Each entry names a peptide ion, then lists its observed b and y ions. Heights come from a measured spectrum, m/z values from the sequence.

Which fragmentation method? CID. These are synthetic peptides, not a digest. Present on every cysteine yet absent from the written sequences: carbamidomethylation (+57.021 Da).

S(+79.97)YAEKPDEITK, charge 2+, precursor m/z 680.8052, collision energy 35
Mz 248.160 Int 7 y2
Mz 303.161 Int 3 y5^2
Mz 330.125 Int 1 b5^2
Mz 331.069 Int 7 b2
Mz 361.245 Int 12 y3
Mz 402.106 Int 14 b3
Mz 415.735 Int 3 y7^2
Mz 436.165 Int 2 b7^2
Mz 480.256 Int 8 y8^2
Mz 490.287 Int 44 y4
Mz 515.774 Int 57 y9^2
Mz 531.149 Int 10 b4
Mz 597.306 Int 81 y10^2
Mz 605.314 Int 4 y5
Mz 607.753 Int 1 b10^2
Mz 659.244 Int 9 b5
Mz 702.367 Int 100 y6
Mz 756.296 Int 2 b6
Mz 830.462 Int 48 y7
Mz 871.323 Int 19 b7
Mz 959.504 Int 42 y8
Mz 1000.366 Int 1 b8
Mz 1030.542 Int 9 y9
Mz 1113.450 Int 4 b9
Mz 1214.498 Int 8 b10

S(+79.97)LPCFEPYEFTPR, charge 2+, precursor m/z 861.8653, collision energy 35
Mz 272.172 Int 2 y2
Mz 373.219 Int 4 y3
Mz 520.288 Int 3 y4
Mz 649.330 Int 3 y5
Mz 673.298 Int 36 y10^2
Mz 721.824 Int 100 y11^2
Mz 778.366 Int 1 y12^2
Mz 812.394 Int 4 y6
Mz 814.284 Int 6 b6
Mz 909.446 Int 23 y7
Mz 1038.489 Int 11 y8
Mz 1074.400 Int 1 b8
Mz 1185.557 Int 4 y9
Mz 1345.588 Int 4 y10
Mz 1350.511 Int 1 b10

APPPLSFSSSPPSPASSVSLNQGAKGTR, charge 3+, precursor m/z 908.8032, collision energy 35
Mz 589.342 Int 2 y6
Mz 710.387 Int 4 b7
Mz 736.894 Int 6 y15^2
Mz 831.443 Int 4 y8
Mz 877.463 Int 45 y18^2
Mz 884.451 Int 2 b9
Mz 920.979 Int 8 y19^2
Mz 964.495 Int 11 y20^2
Mz 971.483 Int 9 b10
Mz 1008.011 Int 21 y21^2
Mz 1031.559 Int 8 y10
Mz 1081.545 Int 19 y22^2
Mz 1125.062 Int 13 y23^2
Mz 1181.604 Int 4 y24^2
Mz 1230.130 Int 32 y25^2
Mz 1252.621 Int 2 b13
Mz 1278.656 Int 100 y26^2

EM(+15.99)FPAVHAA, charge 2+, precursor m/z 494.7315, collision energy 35
Mz 277.085 Int 5 b2
Mz 283.158 Int 7 y6^2
Mz 298.151 Int 35 y3
Mz 356.692 Int 17 y7^2
Mz 397.219 Int 9 y4
Mz 414.689 Int 4 b7^2
Mz 424.154 Int 8 b3
Mz 430.210 Int 2 y8^2
Mz 450.208 Int 24 b8^2
Mz 468.257 Int 23 y5
Mz 565.309 Int 100 y6
Mz 691.312 Int 3 b6
Mz 712.378 Int 26 y7

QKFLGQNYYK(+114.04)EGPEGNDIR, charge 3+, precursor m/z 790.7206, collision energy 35
Mz 257.161 Int 1 b2
Mz 288.203 Int 100 y2
Mz 400.698 Int 11 y7^2
Mz 403.230 Int 4 y3
Mz 404.229 Int 5 b3
Mz 429.209 Int 14 y8^2
Mz 490.253 Int 2 b8^2
Mz 493.731 Int 3 y9^2
Mz 517.313 Int 5 b4
Mz 574.335 Int 19 b5
Mz 614.799 Int 23 y10^2
Mz 692.854 Int 15 b10^2
Mz 696.331 Int 15 y11^2
Mz 702.393 Int 4 b6
Mz 703.337 Int 10 y6
Mz 757.375 Int 24 b11^2
Mz 777.863 Int 9 y12^2
Mz 800.390 Int 47 y7
Mz 816.436 Int 3 b7
Mz 834.884 Int 10 y13^2
Mz 857.411 Int 81 y8
Mz 898.934 Int 12 b14^2
Mz 927.444 Int 43 b15^2
Mz 979.500 Int 3 b8
Mz 983.966 Int 26 y16^2
Mz 986.454 Int 40 y9
Mz 1041.979 Int 79 b17^2
Mz 1057.500 Int 39 y17^2
Mz 1098.521 Int 8 b18^2
Mz 1121.548 Int 2 y18^2
Mz 1142.563 Int 7 b9
Mz 1228.592 Int 6 y10
Mz 1384.701 Int 1 b10
Mz 1391.655 Int 3 y11
Mz 1554.718 Int 4 y12

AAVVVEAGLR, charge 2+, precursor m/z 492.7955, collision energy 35
Mz 143.081 Int 1 b2
Mz 175.119 Int 8 y1
Mz 242.150 Int 31 b3
Mz 288.203 Int 16 y2
Mz 322.690 Int 2 y6^2
Mz 341.218 Int 42 b4
Mz 345.224 Int 41 y3
Mz 372.224 Int 35 y7^2
Mz 416.262 Int 30 y4
Mz 421.758 Int 37 y8^2
Mz 440.287 Int 37 b5
Mz 457.277 Int 10 y9^2
Mz 545.304 Int 58 y5
Mz 569.329 Int 21 b6
Mz 640.366 Int 34 b7
Mz 644.373 Int 100 y6
Mz 697.388 Int 15 b8
Mz 743.441 Int 66 y7
Mz 810.472 Int 12 b9
Mz 842.509 Int 15 y8

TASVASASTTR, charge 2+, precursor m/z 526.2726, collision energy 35
Mz 173.092 Int 9 b2
Mz 175.119 Int 2 y1
Mz 260.124 Int 5 b3
Mz 276.167 Int 5 y2
Mz 359.193 Int 7 b4
Mz 377.214 Int 11 y3
Mz 430.230 Int 12 b5
Mz 440.230 Int 15 y9^2
Mz 464.246 Int 30 y4
Mz 475.749 Int 1 y10^2
Mz 517.262 Int 100 b6
Mz 535.283 Int 18 y5
Mz 588.299 Int 8 b7
Mz 622.315 Int 45 y6
Mz 675.331 Int 5 b8
Mz 693.353 Int 58 y7
Mz 776.378 Int 1 b9
Mz 792.421 Int 10 y8
Mz 877.426 Int 1 b10
Mz 879.453 Int 34 y9

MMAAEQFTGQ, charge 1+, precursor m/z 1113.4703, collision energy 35
Mz 405.162 Int 3 b4
Mz 452.214 Int 5 y4
Mz 534.205 Int 7 b5
Mz 580.273 Int 26 y5
Mz 662.264 Int 29 b6
Mz 709.315 Int 16 y6
Mz 780.352 Int 17 y7
Mz 809.332 Int 90 b7
Mz 851.389 Int 29 y8
Mz 910.380 Int 95 b8
Mz 967.401 Int 100 b9
Mz 982.430 Int 2 y9

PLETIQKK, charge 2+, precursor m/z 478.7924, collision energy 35
Mz 147.113 Int 7 y1
Mz 211.144 Int 30 b2
Mz 275.208 Int 6 y2
Mz 340.187 Int 23 b3
Mz 373.724 Int 3 y6^2
Mz 403.266 Int 8 y3
Mz 405.740 Int 5 b7^2
Mz 430.266 Int 28 y7^2
Mz 441.234 Int 12 b4
Mz 516.350 Int 10 y4
Mz 554.318 Int 6 b5
Mz 617.398 Int 41 y5
Mz 682.377 Int 11 b6
Mz 746.441 Int 100 y6
Mz 810.472 Int 22 b7
Mz 859.525 Int 21 y7

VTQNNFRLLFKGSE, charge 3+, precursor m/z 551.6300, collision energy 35
Mz 201.123 Int 8 b2
Mz 420.209 Int 1 y4
Mz 430.722 Int 3 b7^2
Mz 443.225 Int 1 b4
Mz 475.277 Int 5 y8^2
Mz 487.264 Int 5 b8^2
Mz 567.277 Int 15 y5
Mz 605.833 Int 5 y10^2
Mz 662.854 Int 28 y11^2
Mz 680.361 Int 5 y6
Mz 681.388 Int 3 b11^2
Mz 709.899 Int 1 b12^2
Mz 726.883 Int 100 y12^2
Mz 753.415 Int 4 b13^2
Mz 777.407 Int 37 y13^2
Mz 793.445 Int 4 y7

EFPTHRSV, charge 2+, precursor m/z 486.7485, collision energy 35
Mz 205.118 Int 1 y2
Mz 249.643 Int 4 y4^2
Mz 277.118 Int 8 b2
Mz 300.167 Int 1 y5^2
Mz 348.693 Int 100 y6^2
Mz 361.219 Int 6 y3
Mz 384.693 Int 2 b6^2
Mz 422.227 Int 24 y7^2
Mz 428.209 Int 10 b7^2
Mz 498.278 Int 8 y4
Mz 599.326 Int 5 y5
Mz 696.379 Int 41 y6

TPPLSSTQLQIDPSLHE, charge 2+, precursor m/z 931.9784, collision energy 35
Mz 285.119 Int 7 y2
Mz 398.203 Int 3 y3
Mz 409.245 Int 4 b4
Mz 485.235 Int 2 y4
Mz 496.277 Int 3 b5
Mz 582.288 Int 100 y5
Mz 583.309 Int 36 b6
Mz 684.356 Int 2 b7
Mz 697.315 Int 30 y6
Mz 727.860 Int 2 y13^2
Mz 784.402 Int 1 y14^2
Mz 810.399 Int 33 y7
Mz 812.415 Int 10 b8
Mz 832.928 Int 30 y15^2
Mz 858.452 Int 17 b16^2
Mz 881.455 Int 35 y16^2
Mz 938.458 Int 3 y8
Mz 1051.542 Int 19 y9
Mz 1053.557 Int 14 b10
Mz 1166.642 Int 28 b11
Mz 1179.600 Int 6 y10
Mz 1280.648 Int 9 y11
Mz 1281.668 Int 74 b12
Mz 1367.680 Int 10 y12
Mz 1378.721 Int 1 b13
Mz 1454.712 Int 12 y13
Mz 1567.796 Int 2 y14
Mz 1578.837 Int 5 b15
Mz 1664.849 Int 16 y15